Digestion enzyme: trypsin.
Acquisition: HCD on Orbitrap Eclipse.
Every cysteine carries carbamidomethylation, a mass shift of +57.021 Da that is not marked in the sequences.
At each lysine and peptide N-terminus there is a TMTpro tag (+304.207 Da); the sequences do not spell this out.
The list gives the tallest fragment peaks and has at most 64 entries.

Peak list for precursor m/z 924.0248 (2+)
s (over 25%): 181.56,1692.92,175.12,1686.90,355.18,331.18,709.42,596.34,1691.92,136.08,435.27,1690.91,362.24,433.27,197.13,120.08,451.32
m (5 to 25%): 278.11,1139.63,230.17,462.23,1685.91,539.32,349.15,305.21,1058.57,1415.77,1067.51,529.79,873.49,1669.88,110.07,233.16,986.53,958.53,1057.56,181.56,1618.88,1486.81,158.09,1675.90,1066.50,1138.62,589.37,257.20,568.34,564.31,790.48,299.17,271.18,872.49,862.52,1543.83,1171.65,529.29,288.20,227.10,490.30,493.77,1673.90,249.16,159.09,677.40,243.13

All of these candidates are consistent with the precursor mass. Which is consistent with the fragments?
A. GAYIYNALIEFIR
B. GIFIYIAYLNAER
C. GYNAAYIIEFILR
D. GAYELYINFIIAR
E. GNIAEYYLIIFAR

Option A, GAYIYNALIEFIR. Matched b and y ion counts: 14 for A, 2 for B, 6 for C, 4 for D and 3 for E.

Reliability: 99%
Assignments: 175.12 -> y1 | 288.20 -> y2 | 435.27 -> y3 | 564.31 -> y4 | 677.40 -> y5 | 790.48 -> y6 | 1138.62 -> y9 | 362.24 -> b1 | 433.27 -> b2 | 596.34 -> b3 | 709.42 -> b4 | 872.49 -> b5 | 986.53 -> b6 | 1057.56 -> b7 | 158.09 -> y1-NH3 | 271.18 -> y2-NH3 | 958.53 -> y8-NH3 | 568.34 -> a3 | 299.17 -> internal NAL | 349.15 -> internal YNA | 462.23 -> internal IYNA | 120.08 -> immonium F | 136.08 -> immonium Y | 305.21 -> cleaved tag | 1058.57 -> b7 isotope